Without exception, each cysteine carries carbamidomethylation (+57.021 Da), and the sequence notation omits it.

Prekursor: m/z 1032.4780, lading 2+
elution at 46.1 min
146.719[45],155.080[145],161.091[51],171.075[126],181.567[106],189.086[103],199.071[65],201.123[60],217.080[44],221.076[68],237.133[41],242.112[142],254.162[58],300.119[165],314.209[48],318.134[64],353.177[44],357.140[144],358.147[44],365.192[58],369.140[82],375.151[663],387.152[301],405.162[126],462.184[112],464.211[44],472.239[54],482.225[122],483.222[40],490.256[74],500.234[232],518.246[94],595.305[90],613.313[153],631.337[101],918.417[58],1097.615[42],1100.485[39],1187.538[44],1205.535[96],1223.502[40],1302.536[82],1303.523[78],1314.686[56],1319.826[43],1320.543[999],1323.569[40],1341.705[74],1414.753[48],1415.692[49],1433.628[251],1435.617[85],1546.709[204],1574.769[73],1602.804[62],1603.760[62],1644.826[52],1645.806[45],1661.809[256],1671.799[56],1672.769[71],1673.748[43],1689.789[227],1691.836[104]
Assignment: STESILIPRQSETCSPGSD (0.99)
Mods: only the fixed ones; Mass error: -3.0 ppm; Intensity explained: 75%; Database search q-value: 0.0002; Measured neutral mass: 2062.941 Da
Explained peaks:
int. PG	155.080
a2	161.091
b2-H2O	171.075
b2	189.086
int. ES-H2O	199.071
int. SI	201.123
int. ES	217.080
y2	221.076
int. SPG	242.112
int. PR	254.162
b3-H2O	300.119
int. SIL	314.209
b3	318.134
y4-H2O	357.140
y4	375.151
b4-H2O	387.152
b4	405.162
y5	462.184
b5-H2O	500.234
b5	518.246
b6-H2O	613.313
b6	631.337
y11	1223.502
y12-H2O	1302.536
y12-NH3	1303.523
y12	1320.543
b12	1341.705
y13	1433.628
y14	1546.709
b14	1602.804
a15	1661.809
b15-H2O	1671.799
b15-NH3	1672.769
b15	1689.789

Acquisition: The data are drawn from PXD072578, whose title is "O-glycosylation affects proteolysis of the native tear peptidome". Sample origin: Homo sapiens. Endogenous (native) tear fluid peptides were profiled to characterise circulating O-glycopeptides and how O-glycan proximity affects proteolytic cleavage. Tear fluid from two individual donors and one pooled sample was analysed label-free without enzymatic digestion. Conditions of this sample: material: tear fluid; extract: endogenous peptides (10 kDa filtrate). No protease digestion was performed before the peptides were measured. The peptide ions were fragmented by HCD; the mass spectrometer was Orbitrap Eclipse.